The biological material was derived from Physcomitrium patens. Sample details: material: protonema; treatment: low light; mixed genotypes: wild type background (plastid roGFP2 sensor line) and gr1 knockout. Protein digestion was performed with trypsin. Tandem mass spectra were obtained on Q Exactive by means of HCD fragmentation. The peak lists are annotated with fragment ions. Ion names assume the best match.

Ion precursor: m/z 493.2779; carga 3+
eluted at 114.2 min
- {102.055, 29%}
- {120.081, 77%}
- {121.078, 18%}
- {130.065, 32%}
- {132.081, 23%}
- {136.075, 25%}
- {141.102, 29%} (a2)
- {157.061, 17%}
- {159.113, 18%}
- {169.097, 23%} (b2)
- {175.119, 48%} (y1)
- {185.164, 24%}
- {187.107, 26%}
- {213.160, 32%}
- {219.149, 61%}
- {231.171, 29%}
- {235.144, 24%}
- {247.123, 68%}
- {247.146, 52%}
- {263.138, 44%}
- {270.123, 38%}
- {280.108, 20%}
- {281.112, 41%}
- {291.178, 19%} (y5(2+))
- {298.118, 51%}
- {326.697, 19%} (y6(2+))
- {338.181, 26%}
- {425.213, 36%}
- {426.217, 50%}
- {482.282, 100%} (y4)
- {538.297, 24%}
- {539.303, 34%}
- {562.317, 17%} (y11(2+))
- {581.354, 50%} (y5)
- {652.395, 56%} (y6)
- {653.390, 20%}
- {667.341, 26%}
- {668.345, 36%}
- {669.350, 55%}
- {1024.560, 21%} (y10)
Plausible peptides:
1. APSVVSN[Deamidated]GIAVGLHR 0.90
Mods: deamidation on N7
Formula: C64H108N20O20
Calculated mass: 1476.8049 Da
Precursor error: +4.7 ppm
Bond coverage: 7 of 14
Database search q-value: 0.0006
Neutral mass: 1476.812 Da